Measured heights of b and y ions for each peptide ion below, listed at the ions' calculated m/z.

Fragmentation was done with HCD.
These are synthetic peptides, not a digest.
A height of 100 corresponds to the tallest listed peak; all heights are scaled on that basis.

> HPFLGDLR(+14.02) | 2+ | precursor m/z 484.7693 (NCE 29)
189.135, Intensität 11 (y1)
235.119, Intensität 71 (b2)
302.219, Intensität 52 (y2)
382.187, Intensität 2 (b3)
416.240, Intensität 70 (y7(2+))
417.246, Intensität 2 (y3)
474.267, Intensität 26 (y4)
495.271, Intensität 2 (b4)
587.351, Intensität 68 (y5)
667.320, Intensität 5 (b6)
734.420, Intensität 79 (y6)
780.404, Intensität 1 (b7)
831.472, Intensität 100 (y7)

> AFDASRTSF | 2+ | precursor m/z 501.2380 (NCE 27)
166.086, Intensität 6 (y1)
219.113, Intensität 21 (b2)
253.118, Intensität 2 (y2)
334.140, Intensität 14 (b3)
465.719, Intensität 5 (y8(2+))
510.267, Intensität 3 (y4)
597.299, Intensität 18 (y5)
648.310, Intensität 2 (b6)
668.336, Intensität 29 (y6)
749.358, Intensität 2 (b7)
783.363, Intensität 100 (y7)
836.390, Intensität 5 (b8)
930.432, Intensität 4 (y8)

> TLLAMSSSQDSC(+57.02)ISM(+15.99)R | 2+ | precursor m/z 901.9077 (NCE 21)
215.139, Intensität 14 (b2)
328.223, Intensität 43 (b3)
399.260, Intensität 57 (b4)
409.186, Intensität 100 (y3)
522.270, Intensität 14 (y4)
530.301, Intensität 43 (b5)
617.333, Intensität 29 (b6)
702.781, Intensität 14 (y12(2+))
738.300, Intensität 43 (y13(2+))
769.333, Intensität 57 (y6)
794.842, Intensität 86 (y14(2+))
884.360, Intensität 86 (y7)
919.455, Intensität 14 (b9)
1012.419, Intensität 57 (y8)
1034.482, Intensität 43 (b10)
1099.451, Intensität 57 (y9)
1186.483, Intensität 71 (y10)
1273.515, Intensität 100 (y11)
1394.629, Intensität 29 (b13)
1404.555, Intensität 43 (y12)

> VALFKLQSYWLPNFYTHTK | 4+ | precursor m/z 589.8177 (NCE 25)
147.113, Intensität 2 (y1)
171.113, Intensität 43 (b2)
248.160, Intensität 3 (y2)
284.197, Intensität 6 (b3)
325.169, Intensität 1 (y5(2+))
385.219, Intensität 3 (y3)
398.703, Intensität 2 (y6(2+))
486.267, Intensität 8 (y4)
504.251, Intensität 100 (y8(2+))
560.793, Intensität 15 (y9(2+))
562.275, Intensität 1 (y13(3+))
618.842, Intensität 8 (b10(2+))
642.668, Intensität 3 (y15(3+))
649.330, Intensität 18 (y5)
653.833, Intensität 8 (y10(2+))
672.444, Intensität 2 (b6)
675.384, Intensität 5 (b11(2+))
691.691, Intensität 14 (y16(3+))
729.386, Intensität 60 (y17(3+))
753.065, Intensität 28 (y18(3+))
778.880, Intensität 4 (y12(2+))
796.399, Intensität 14 (y6)
842.910, Intensität 2 (y13(2+))
854.466, Intensität 2 (b14(2+))
887.535, Intensität 3 (b8)
899.452, Intensität 5 (y14(2+))
910.442, Intensität 10 (y7)
963.499, Intensität 5 (y15(2+))
1007.495, Intensität 90 (y8)
1037.033, Intensität 3 (y16(2+))
1050.598, Intensität 13 (b9)
1120.579, Intensität 7 (y9)
1236.678, Intensität 5 (b10)
1306.658, Intensität 2 (y10)
1349.762, Intensität 3 (b11)

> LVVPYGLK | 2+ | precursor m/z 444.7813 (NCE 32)
147.113, Intensität 7 (y1)
213.160, Intensität 68 (b2)
260.197, Intensität 5 (y2)
289.171, Intensität 10 (y5(2+))
312.228, Intensität 2 (b3)
317.218, Intensität 22 (y3)
338.705, Intensität 2 (y6(2+))
480.282, Intensität 14 (y4)
577.334, Intensität 100 (y5)
629.366, Intensität 1 (b6)
676.403, Intensität 71 (y6)
775.471, Intensität 12 (y7)

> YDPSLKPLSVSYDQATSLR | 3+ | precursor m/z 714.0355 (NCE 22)
279.098, Intensität 40 (b2)
375.235, Intensität 13 (y3)
476.283, Intensität 33 (y4)
477.238, Intensität 13 (y8(2+))
520.754, Intensität 13 (y9(2+))
547.320, Intensität 33 (y5)
594.319, Intensität 27 (b11(2+))
675.378, Intensität 27 (y6)
704.361, Intensität 13 (b6)
782.920, Intensität 7 (y14(2+))
790.405, Intensität 40 (y7)
832.912, Intensität 13 (b15(2+))
882.978, Intensität 13 (y16(2+))
883.436, Intensität 13 (b16(2+))
931.505, Intensität 100 (y17(2+))
953.469, Intensität 33 (y8)
1040.501, Intensität 27 (y9)
1100.599, Intensität 7 (b10)
1187.631, Intensität 13 (b11)

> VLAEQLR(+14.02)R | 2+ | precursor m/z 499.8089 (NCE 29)
175.119, Intensität 100 (y1)
213.160, Intensität 59 (b2)
284.197, Intensität 9 (b3)
293.693, Intensität 52 (y4(2+))
358.214, Intensität 5 (y5(2+))
393.733, Intensität 35 (y6(2+))
413.239, Intensität 5 (b4)
450.275, Intensität 43 (y7(2+))
458.320, Intensität 5 (y3)
586.378, Intensität 6 (y4)
715.421, Intensität 13 (y5)
786.458, Intensität 27 (y6)
824.499, Intensität 46 (b7)
899.542, Intensität 5 (y7)

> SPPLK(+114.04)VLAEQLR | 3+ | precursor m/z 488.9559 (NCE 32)
175.119, Intensität 9 (y1)
185.092, Intensität 27 (b2)
282.145, Intensität 5 (b3)
288.203, Intensität 6 (y2)
308.674, Intensität 1 (y5(2+))
319.187, Intensität 2 (b5(2+))
365.216, Intensität 1 (y6(2+))
368.721, Intensität 1 (b6(2+))
395.229, Intensität 5 (b4)
416.262, Intensität 20 (y3)
535.819, Intensität 7 (y8(2+))
545.304, Intensität 41 (y4)
592.362, Intensität 6 (y9(2+))
616.341, Intensität 100 (y5)
640.888, Intensität 47 (y10(2+))
689.414, Intensität 3 (y11(2+))
729.425, Intensität 49 (y6)
736.435, Intensität 17 (b6)
828.494, Intensität 28 (y7)
849.519, Intensität 2 (b7)
1070.632, Intensität 11 (y8)
1183.716, Intensität 2 (y9)

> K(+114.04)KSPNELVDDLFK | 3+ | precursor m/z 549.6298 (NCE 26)
147.113, Intensität 8 (y1)
278.166, Intensität 1 (b4(2+))
294.181, Intensität 10 (y2)
335.188, Intensität 9 (b5(2+))
368.697, Intensität 7 (y6(2+))
371.240, Intensität 4 (b2)
399.709, Intensität 29 (b6(2+))
407.265, Intensität 5 (y3)
425.239, Intensität 9 (y7(2+))
456.251, Intensität 23 (b7(2+))
458.272, Intensität 11 (b3)
505.785, Intensität 5 (b8(2+))
522.292, Intensität 10 (y4)
555.325, Intensität 2 (b4)
563.299, Intensität 2 (b9(2+))
595.309, Intensität 2 (y10(2+))
637.319, Intensität 58 (y5)
669.368, Intensität 18 (b5)
677.354, Intensität 2 (b11(2+))
702.872, Intensität 1 (y12(2+))
736.388, Intensität 100 (y6)
798.410, Intensität 38 (b6)
849.472, Intensität 25 (y7)
911.495, Intensität 8 (b7)
978.514, Intensität 8 (y8)

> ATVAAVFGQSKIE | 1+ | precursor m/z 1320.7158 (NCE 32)
261.145, Intensität 9 (y2)
272.160, Intensität 26 (b3)
343.198, Intensität 82 (b4)
389.239, Intensität 28 (y3)
414.235, Intensität 100 (b5)
476.271, Intensität 25 (y4)
513.303, Intensität 43 (b6)
604.330, Intensität 12 (y5)
660.372, Intensität 6 (b7)
661.352, Intensität 63 (y6)
808.420, Intensität 45 (y7)
845.452, Intensität 8 (b9)
907.488, Intensität 16 (y8)
978.525, Intensität 17 (y9)
1049.563, Intensität 13 (y10)
1060.579, Intensität 6 (b11)
1173.663, Intensität 31 (b12)

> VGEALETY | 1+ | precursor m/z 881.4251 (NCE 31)
157.097, Intensität 15 (b2)
182.081, Intensität 21 (y1)
283.129, Intensität 35 (y2)
286.140, Intensität 59 (b3)
357.177, Intensität 100 (b4)
412.171, Intensität 8 (y3)
470.261, Intensität 33 (b5)
599.304, Intensität 15 (b6)
700.351, Intensität 6 (b7)